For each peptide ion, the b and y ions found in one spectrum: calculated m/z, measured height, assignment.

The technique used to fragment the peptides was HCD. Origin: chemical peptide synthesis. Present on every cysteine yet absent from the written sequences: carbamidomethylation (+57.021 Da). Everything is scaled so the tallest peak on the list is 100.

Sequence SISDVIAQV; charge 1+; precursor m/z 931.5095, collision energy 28
201.123 = 25 [b2]
246.145 = 15 [y2]
403.182 = 48 [b4]
430.266 = 14 [y4]
502.251 = 100 [b5]
615.335 = 33 [b6]
686.372 = 25 [b7]

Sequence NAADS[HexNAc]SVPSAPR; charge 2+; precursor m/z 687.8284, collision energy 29
257.124 = 20 [b3]
272.172 = 10 [y2]
343.209 = 3 [y3]
372.151 = 12 [b4]
430.241 = 2 [y4]
527.294 = 100 [y5]
626.362 = 14 [y6]
713.394 = 13 [y7]
1003.505 = 9 [y8]
1118.532 = 17 [y9]
1189.570 = 11 [y10]

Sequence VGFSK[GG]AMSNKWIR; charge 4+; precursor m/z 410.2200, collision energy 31
157.097 = 26 [b2]
175.119 = 32 [y1]
288.203 = 34 [y2]
301.692 = 8 [y4^2]
304.166 = 5 [b3]
312.169 = 5 [y7^3]
358.714 = 12 [y5^2]
388.866 = 4 [b10^3]
402.230 = 42 [y6^2]
445.571 = 4 [y10^3]
467.750 = 45 [y7^2]
474.282 = 100 [y3]
488.587 = 10 [b12^3]
494.594 = 21 [y11^3]
503.269 = 100 [y8^2]
513.601 = 3 [y12^3]
602.377 = 24 [y4]
624.338 = 26 [y9^2]
667.854 = 78 [y10^2]
704.373 = 7 [b6]
716.420 = 20 [y5]
741.388 = 14 [y11^2]
803.452 = 59 [y6]
934.493 = 35 [y7]
1005.530 = 56 [y8]

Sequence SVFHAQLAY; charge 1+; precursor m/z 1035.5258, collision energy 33
182.081 = 1 [y1]
187.108 = 5 [b2]
253.118 = 2 [y2]
334.176 = 4 [b3]
366.202 = 2 [y3]
471.235 = 83 [b4]
494.261 = 2 [y4]
542.272 = 95 [b5]
670.331 = 100 [b6]
702.357 = 18 [y6]
783.415 = 48 [b7]
849.425 = 7 [y7]
854.452 = 27 [b8]

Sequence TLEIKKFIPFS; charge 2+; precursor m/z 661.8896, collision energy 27
215.139 = 41 [b2]
253.118 = 8 [y2]
344.182 = 33 [b3]
350.171 = 100 [y3]
457.266 = 7 [b4]
490.302 = 4 [y8^2]
535.834 = 10 [b9^2]
554.824 = 20 [y9^2]
609.368 = 18 [b10^2]
713.456 = 5 [b6]
738.419 = 8 [y6]
860.524 = 14 [b7]
866.513 = 18 [y7]
973.608 = 93 [b8]
979.598 = 11 [y8]
1108.640 = 27 [y9]

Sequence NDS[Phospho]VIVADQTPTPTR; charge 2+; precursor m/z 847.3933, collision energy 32
175.119 = 9 [y1]
230.077 = 10 [b2]
373.219 = 14 [y3]
397.076 = 7 [b3]
474.267 = 5 [y4]
496.144 = 3 [b4]
571.320 = 30 [y5]
609.228 = 13 [b5]
672.367 = 14 [y6]
800.426 = 24 [y7]
915.453 = 37 [y8]
986.490 = 98 [y9]
1085.559 = 100 [y10]
1198.643 = 53 [y11]
1297.711 = 10 [y12]

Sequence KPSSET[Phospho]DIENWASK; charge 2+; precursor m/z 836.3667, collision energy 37
147.113 = 40 [y1]
226.155 = 72 [b2]
234.145 = 100 [y2]
305.182 = 55 [y3]
491.261 = 33 [y4]
605.304 = 34 [y5]
734.347 = 38 [y6]
847.431 = 36 [y7]
938.387 = 18 [b8]
962.458 = 24 [y8]
1181.472 = 27 [b10]

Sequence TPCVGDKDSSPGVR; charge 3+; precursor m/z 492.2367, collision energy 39
175.119 = 30 [y1]
199.108 = 13 [b2]
214.634 = 24 [y4^2]
274.187 = 3 [y2]
331.209 = 24 [y3]
359.138 = 6 [b3]
423.227 = 8 [y8^2]
428.262 = 100 [y4]
458.207 = 3 [b4]
480.741 = 3 [y9^2]
509.252 = 11 [y10^2]
515.294 = 27 [y5]
558.786 = 12 [y11^2]
602.326 = 82 [y6]
638.801 = 19 [y12^2]
687.328 = 5 [y13^2]
717.353 = 60 [y7]
845.448 = 18 [y8]
960.474 = 6 [y9]
1017.496 = 32 [y10]
1116.564 = 7 [y11]

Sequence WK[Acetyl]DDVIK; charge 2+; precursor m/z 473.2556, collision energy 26
147.113 = 52 [y1]
260.197 = 19 [y2]
357.192 = 18 [b2]
359.265 = 13 [y3]
472.219 = 6 [b3]
474.292 = 11 [y4]
587.246 = 11 [b4]
589.319 = 63 [y5]
686.314 = 16 [b5]
759.425 = 100 [y6]
799.398 = 4 [b6]

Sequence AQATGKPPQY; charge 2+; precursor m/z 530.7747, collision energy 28
136.074 = 2 [immonium Y]
182.081 = 7 [y1]
200.103 = 97 [b2]
271.140 = 25 [b3]
310.140 = 2 [y2]
372.188 = 5 [b4]
395.708 = 2 [y7^2]
407.193 = 3 [y3]
429.209 = 1 [b5]
431.227 = 4 [y8^2]
440.238 = 2 [b9^2]
495.256 = 3 [y9^2]
504.245 = 95 [y4]
557.304 = 2 [b6]
632.340 = 4 [y5]
689.362 = 26 [y6]
790.409 = 44 [y7]
861.446 = 100 [y8]
879.468 = 4 [b9]

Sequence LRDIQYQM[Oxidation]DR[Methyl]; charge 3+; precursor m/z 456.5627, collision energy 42
189.135 = 86 [y1]
193.113 = 2 [b3^2]
270.192 = 12 [b2]
304.162 = 23 [y2]
385.219 = 100 [b3]
451.197 = 12 [y3]
498.303 = 26 [b4]
579.255 = 7 [y4]
626.362 = 30 [b5]
789.425 = 3 [b6]